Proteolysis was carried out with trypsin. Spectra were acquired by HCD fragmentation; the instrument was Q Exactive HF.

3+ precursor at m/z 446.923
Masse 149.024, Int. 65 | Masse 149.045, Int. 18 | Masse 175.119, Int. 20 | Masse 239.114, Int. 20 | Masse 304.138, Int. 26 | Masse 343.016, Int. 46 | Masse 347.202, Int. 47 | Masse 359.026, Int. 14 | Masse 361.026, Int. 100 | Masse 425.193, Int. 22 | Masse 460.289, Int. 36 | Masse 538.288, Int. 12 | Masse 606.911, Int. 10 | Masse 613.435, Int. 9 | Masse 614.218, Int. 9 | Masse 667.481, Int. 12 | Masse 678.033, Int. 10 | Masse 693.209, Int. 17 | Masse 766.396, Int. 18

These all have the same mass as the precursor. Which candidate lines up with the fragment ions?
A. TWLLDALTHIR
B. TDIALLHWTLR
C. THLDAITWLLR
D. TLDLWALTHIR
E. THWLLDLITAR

It's E: THWLLDLITAR. Counting the matched b and y ions gives 1 for A, 1 for B, 2 for C, 1 for D and 6 for E.

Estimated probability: 99%
Ion assignments: 175.119 (y1+), 239.114 (b2+), 347.202 (y3+), 425.193 (b3+), 460.289 (y4+), 766.396 (b6+)